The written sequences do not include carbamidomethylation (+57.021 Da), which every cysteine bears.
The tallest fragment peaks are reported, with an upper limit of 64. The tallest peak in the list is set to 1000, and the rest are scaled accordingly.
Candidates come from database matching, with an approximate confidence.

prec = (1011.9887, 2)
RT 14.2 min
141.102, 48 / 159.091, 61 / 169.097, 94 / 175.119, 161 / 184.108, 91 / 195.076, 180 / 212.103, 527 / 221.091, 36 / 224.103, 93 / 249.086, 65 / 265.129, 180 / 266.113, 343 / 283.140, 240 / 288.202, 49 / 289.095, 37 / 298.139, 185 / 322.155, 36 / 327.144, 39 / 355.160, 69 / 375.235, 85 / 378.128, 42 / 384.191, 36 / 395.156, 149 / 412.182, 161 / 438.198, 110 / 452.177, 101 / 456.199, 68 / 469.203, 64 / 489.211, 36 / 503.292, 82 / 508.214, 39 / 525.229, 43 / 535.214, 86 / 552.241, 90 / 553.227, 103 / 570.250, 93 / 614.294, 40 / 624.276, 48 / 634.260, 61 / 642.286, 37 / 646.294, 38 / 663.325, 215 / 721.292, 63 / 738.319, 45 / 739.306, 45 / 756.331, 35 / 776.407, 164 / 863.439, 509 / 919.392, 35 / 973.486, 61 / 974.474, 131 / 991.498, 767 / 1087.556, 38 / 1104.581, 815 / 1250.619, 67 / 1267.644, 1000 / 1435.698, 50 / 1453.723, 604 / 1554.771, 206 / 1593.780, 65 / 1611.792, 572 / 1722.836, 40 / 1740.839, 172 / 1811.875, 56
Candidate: NPAEGTWYIQSLCQSLR, confident, 99%
PTMs: only the fixed ones; Elemental formula: C88H135N25O28S; Backbone bonds with an ion: 15 of 16; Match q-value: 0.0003; Precursor neutral mass: 2021.963 Da; Residues the ladder does not order: N1-P2
Peak annotations: 141.102 (int(PA-28)), 159.091 (imm W), 169.097 (int(PA)), 175.119 (y1), 184.108 (a2), 195.076 (b2-17), 212.103 (b2), 265.129 (b3-18), 266.113 (b3-17), 283.140 (b3), 288.202 (y2), 289.095 (int(CQ)), 298.139 (int(PAE)), 355.160 (int(PAEG)), 375.235 (y3), 395.156 (b4-17), 412.182 (b4), 452.177 (b5-17), 469.203 (b5), 489.211 (int(QSLC)), 503.292 (y4), 552.241 (b6-18), 553.227 (b6-17), 570.250 (b6), 642.286 (int(PAEGTW)), 646.294 (y5-17), 663.325 (y5), 738.319 (b7-18), 739.306 (b7-17), 756.331 (b7), 776.407 (y6), 863.439 (y7), 919.392 (b8), 973.486 (y8-18), 974.474 (y8-17), 991.498 (y8), 1087.556 (y9-17), 1104.581 (y9), 1250.619 (y10-17), 1267.644 (y10), 1453.723 (y11), 1554.771 (y12), 1593.780 (y13-18), 1611.792 (y13), 1722.836 (y14-18), 1740.839 (y14), 1811.875 (y15)

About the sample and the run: The digesting enzyme was trypsin. Instrument | Orbitrap Fusion Lumos.